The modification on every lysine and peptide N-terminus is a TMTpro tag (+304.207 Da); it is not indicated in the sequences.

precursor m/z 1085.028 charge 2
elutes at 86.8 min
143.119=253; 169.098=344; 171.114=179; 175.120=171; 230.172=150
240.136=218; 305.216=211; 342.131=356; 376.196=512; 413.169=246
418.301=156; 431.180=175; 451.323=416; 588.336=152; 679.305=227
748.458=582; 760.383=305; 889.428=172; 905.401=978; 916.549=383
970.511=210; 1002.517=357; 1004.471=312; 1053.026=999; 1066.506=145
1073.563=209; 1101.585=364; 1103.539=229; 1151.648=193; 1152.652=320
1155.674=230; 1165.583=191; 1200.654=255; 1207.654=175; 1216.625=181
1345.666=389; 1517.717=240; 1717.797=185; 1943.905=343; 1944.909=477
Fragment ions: {"175.120": "y1", "305.216": "tag ion", "376.196": "y3", "588.336": "b3-CH4SO", "679.305": "y6", "760.383": "b5-CH4SO", "889.428": "b6-CH4SO", "905.401": "y8", "1002.517": "b7-CH4SO", "1004.471": "y9", "1053.026": "parent-CH4SO^2+", "1066.506": "b7", "1101.585": "b8-CH4SO", "1103.539": "y10", "1165.583": "b8", "1200.654": "b9-CH4SO", "1216.625": "y11", "1345.666": "y12", "1517.717": "y14", "1717.797": "y16"}
First choice: M[Oxidation]AEGDELVVPETSDNSR
Chance of being right: 99%
Modifications: oxidation on M1
Formula: C82[13C]7H146N22[15N]2O36S
Monoisotopic mass: 2168.0228 Da
Matched intensity: 54%
Organism: Mus musculus
Measured neutral mass: 2168.041 Da

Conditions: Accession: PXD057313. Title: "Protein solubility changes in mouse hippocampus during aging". The origin of the sample is Mus musculus. The sample: run type: fraction series; material: hippocampus; fraction: 15. Protein digestion was performed with trypsin. Instrument used: Orbitrap Exploris 480. Fragmentation used: HCD.